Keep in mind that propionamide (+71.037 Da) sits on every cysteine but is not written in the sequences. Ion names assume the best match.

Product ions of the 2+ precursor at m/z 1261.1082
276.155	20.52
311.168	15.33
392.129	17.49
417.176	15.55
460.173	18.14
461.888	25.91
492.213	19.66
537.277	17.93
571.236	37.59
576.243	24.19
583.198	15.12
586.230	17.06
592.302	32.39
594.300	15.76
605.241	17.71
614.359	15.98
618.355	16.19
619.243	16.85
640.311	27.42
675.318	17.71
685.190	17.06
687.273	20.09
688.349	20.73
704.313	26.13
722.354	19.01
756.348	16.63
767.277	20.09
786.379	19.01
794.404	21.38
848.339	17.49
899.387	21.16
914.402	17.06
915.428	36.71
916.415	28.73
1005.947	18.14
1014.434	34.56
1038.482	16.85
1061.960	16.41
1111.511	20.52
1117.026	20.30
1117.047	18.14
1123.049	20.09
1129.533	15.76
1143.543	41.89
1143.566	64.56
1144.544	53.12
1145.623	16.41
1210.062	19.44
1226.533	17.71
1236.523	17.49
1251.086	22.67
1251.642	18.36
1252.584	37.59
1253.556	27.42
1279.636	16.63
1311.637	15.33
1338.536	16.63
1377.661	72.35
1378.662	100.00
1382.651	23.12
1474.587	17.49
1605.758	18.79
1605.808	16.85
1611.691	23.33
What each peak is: no ion series assigned
Peptide call: no peptide assigned
Measured neutral mass: 2520.202 Da

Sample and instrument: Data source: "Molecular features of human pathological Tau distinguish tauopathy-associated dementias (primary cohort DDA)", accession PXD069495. The analysed material came from Homo sapiens. Digestion enzyme: trypsin. Instrument | timsTOF Pro.